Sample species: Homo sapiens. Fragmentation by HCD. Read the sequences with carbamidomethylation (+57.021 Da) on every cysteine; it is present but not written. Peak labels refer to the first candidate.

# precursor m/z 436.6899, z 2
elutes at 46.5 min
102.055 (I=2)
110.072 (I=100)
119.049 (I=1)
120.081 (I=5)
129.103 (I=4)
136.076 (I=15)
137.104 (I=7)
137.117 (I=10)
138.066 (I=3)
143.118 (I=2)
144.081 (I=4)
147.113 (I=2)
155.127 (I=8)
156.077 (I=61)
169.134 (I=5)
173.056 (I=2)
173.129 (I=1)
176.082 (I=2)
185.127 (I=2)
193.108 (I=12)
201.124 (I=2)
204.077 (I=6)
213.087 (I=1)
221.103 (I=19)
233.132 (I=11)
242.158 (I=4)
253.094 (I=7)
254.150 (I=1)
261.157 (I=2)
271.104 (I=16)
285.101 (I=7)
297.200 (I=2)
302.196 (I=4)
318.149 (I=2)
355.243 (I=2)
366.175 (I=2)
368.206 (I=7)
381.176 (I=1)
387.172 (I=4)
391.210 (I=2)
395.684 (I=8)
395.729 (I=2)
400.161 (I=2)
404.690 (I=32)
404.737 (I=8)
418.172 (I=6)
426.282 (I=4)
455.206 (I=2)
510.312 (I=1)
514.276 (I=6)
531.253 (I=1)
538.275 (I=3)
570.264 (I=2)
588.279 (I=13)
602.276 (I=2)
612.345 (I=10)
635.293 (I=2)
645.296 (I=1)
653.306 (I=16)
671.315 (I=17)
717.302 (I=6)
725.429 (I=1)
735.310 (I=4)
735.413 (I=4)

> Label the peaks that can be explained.
156.077 y1 +H; 271.104 y2 +D; 418.172 y3 +F; 531.253 y4 +L; 588.279 y5 +G; 735.310 y6 +M[Oxidation]; 285.101 b2 +HM[Oxidation]; 455.206 b4 +GL; 602.276 b5 +F; 717.302 b6 +D; 138.066 y1-H2O; 253.094 y2-H2O; 400.161 y3-H2O; 570.264 y5-H2O; 671.315 y6-CH4SO; 221.103 b2-CH4SO; 391.210 b4-CH4SO; 538.275 b5-CH4SO; 653.306 b6-CH4SO; 404.690 parent-CH4SO++; 318.149 internal M[Oxidation]GL; 110.072 imm H; 120.081 imm F

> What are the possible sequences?
HM[Oxidation]GLFDH [almost certain, 99%]

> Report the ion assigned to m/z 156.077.
That peak, m/z 156.077, is y1: the last residue (H), charge 1+.